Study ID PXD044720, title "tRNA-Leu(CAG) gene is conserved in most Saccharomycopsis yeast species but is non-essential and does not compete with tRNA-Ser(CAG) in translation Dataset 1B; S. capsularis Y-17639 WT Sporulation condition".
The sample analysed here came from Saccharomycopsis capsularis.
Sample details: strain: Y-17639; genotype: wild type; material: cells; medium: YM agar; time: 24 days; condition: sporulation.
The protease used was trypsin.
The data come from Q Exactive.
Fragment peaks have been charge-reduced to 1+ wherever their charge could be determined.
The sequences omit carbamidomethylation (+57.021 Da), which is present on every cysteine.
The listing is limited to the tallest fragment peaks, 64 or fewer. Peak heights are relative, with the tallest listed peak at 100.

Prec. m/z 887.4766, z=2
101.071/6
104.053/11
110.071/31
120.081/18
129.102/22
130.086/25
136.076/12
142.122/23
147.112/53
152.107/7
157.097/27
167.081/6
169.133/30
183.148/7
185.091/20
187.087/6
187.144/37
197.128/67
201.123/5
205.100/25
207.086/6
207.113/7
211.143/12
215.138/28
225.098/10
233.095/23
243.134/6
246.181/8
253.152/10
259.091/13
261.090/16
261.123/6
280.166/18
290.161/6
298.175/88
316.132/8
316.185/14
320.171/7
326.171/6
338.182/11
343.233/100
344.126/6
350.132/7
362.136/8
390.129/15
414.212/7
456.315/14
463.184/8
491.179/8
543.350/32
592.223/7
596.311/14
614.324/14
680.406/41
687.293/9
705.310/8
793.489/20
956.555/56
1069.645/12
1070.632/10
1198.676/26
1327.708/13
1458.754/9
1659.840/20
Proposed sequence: unidentified
Neutral mass: 1772.939 Da